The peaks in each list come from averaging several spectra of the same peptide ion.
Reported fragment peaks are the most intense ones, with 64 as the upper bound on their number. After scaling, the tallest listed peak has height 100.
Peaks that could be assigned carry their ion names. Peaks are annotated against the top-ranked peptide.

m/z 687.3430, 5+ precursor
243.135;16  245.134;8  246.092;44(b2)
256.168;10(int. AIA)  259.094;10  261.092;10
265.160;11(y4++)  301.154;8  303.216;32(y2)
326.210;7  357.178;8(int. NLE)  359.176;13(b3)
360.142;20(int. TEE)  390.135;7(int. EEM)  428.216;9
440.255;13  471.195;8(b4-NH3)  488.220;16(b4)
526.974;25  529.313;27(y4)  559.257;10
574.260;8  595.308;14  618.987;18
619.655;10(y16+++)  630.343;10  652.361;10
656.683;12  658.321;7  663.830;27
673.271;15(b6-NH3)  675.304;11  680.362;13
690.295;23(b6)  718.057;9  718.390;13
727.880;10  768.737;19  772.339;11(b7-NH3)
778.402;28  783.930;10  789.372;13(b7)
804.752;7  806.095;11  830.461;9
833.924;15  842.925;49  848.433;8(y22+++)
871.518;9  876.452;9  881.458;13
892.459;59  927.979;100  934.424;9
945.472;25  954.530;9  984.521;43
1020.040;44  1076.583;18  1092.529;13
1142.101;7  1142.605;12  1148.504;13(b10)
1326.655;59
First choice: MNLEMAVTEEMLAIAVETKPHFCCLVPEKR, 0.90
Formula: C149H246N38O44S5
Monoisotopic mass: 3431.6784 Da
Explained intensity: 25%
Cleavages seen: 10 of 29
Protein match: Pyridoxine 5'-phosphate synthase (pdxJ, P0A794)
Position in protein: 69-98
Organism: Escherichia coli
Residues whose order the peaks leave open: M1-N2, M5-A6, M11-I14, A15-V26, P27-E28, K29-R30

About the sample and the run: The sample was obtained from Escherichia coli. MS/MS fragmentation: HCD.